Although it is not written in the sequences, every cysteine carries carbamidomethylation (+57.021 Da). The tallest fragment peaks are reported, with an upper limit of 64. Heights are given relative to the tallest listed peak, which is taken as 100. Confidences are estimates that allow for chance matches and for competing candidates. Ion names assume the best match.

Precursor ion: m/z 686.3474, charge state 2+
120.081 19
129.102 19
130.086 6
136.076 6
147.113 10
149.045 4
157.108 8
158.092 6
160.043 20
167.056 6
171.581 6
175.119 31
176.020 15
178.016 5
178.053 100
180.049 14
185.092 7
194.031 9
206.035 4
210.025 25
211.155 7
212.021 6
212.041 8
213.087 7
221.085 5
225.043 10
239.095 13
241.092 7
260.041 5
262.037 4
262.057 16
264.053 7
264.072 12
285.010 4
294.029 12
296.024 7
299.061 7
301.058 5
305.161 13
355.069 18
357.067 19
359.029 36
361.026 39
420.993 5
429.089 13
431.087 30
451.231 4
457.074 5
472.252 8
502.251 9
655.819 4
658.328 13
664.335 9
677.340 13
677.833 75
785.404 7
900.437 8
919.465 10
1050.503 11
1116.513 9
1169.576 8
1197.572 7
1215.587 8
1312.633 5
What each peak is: y1 = 175.119, y7 = 900.437, y9 = 1116.513, y10 = 1215.587, b4 = 472.252, b8 = 919.465, b9 = 1050.503, b10 = 1197.572, y1-H2O = 157.108, y1-NH3 = 158.092, y2-NH3 = 305.161, b8-H2O^2 = 451.231, a10 = 1169.576, prec-H2O^2 = 677.340, prec-NH3^2 = 677.833, immonium F = 120.081
Matches:
1) RVSEQFTAMFR [99%]
PTMs: none
Precursor mass error: +2.7 ppm
Explained intensity: 28%
Order not fixed by the main ion series: S3-E4, Q5-A8

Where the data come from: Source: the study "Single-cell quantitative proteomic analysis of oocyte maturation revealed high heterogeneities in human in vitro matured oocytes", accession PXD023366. Species of origin: Homo sapiens. Single oocytes lysed in RapiGest, reduced with DTT, alkylated with iodoacetamide, digested with trypsin, desalted on StageTips; label-free LC-MS/MS on a Q Exactive HF. Sample details: material: oocyte (single cell); time: germinal vesicle stage; treatment: none (immature). Protease for the digest: trypsin. Instrument: Q Exactive HF, HCD.